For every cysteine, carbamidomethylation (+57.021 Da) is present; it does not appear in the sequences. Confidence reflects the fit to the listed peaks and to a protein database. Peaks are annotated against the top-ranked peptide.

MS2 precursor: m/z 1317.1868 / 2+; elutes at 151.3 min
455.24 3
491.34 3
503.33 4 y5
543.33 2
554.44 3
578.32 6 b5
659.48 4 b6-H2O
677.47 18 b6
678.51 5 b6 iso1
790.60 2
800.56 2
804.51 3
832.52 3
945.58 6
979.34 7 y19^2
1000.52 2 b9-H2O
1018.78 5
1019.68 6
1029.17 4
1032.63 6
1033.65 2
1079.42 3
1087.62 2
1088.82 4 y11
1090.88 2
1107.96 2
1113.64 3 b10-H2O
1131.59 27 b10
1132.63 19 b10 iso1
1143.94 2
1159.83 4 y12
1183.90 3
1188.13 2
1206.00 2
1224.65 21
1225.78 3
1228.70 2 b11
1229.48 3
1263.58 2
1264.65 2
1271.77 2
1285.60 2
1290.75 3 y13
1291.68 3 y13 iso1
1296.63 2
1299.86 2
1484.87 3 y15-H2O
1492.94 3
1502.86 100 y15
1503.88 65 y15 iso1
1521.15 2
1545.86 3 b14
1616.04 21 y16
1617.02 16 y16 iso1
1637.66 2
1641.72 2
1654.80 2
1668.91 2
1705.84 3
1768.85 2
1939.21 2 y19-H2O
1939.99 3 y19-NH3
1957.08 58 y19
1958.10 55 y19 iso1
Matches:
1) VSPFFVPMLIPDMATGQVSIDLGAK (confidence 90%)
Modifications: none
Monoisotopic mass: 2632.3645 Da
Mass error: -2.1 ppm
Explained intensity: 78%
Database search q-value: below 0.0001
Neutral mass: 2632.359 Da

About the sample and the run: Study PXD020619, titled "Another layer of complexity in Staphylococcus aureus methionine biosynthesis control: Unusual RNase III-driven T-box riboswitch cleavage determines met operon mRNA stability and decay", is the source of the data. Sampled organism(s): Staphylococcus aureus subsp. aureus str. Newman. Experimental condition: strain: Newman; material: cells; medium: chemically defined medium without methionine; treatment: methionine addition after methionine deprivation; dose: 10 mM methionine; time: 240 min after methionine addition; method: Orbitrap Elite, label-free. The protease used was trypsin. These are CID spectra. Low-resolution MS/MS; allow 0.5 m/z on fragment masses.